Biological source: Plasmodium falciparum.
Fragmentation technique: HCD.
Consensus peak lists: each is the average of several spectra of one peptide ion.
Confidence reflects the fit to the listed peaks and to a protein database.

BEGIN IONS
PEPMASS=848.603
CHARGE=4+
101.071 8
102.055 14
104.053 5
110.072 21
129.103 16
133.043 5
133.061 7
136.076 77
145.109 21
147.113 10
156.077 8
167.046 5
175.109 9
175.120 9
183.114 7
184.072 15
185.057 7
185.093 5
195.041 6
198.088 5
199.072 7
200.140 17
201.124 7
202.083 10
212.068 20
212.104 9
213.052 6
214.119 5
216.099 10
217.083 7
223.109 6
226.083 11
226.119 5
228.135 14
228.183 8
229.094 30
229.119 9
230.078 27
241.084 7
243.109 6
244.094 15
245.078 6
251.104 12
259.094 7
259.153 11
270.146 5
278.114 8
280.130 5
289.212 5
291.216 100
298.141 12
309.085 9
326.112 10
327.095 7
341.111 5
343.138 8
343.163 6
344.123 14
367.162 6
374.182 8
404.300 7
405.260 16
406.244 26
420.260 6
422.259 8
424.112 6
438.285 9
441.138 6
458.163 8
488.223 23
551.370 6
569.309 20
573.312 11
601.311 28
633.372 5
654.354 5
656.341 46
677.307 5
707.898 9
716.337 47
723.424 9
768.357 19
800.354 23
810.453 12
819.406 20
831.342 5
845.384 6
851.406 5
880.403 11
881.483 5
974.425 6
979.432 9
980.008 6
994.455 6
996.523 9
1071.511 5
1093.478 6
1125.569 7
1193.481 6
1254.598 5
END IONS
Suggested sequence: (itraq4)-NDNIDYNNNDNIDYNNNDNC(cam)YSYDK(itraq4) - 99%
Modifications: an iTRAQ 4-plex tag on the N-terminus, carbamidomethylation on C20 and an iTRAQ 4-plex tag on K25; Calculated monoisotopic mass: 3390.3847 Da; Intensity explained: 40%; Bond coverage: 12 of 24; Order not shown by the fragments: Y6-D18
What each peak is: 133.043 imm. C(cam), 136.076 imm. Y, 145.109 whole tag, 259.153 b1, 291.216 y1, 343.138 int. NNN, 343.163 int. DNI, 344.123 int. NND, 374.182 b2, 406.244 y2, 458.163 int. NNND, 488.223 b3, 569.309 y3, 573.312 a4, 601.311 b4, 656.341 y4, 716.337 b5, 819.406 y5, 979.432 y6, 1093.478 y7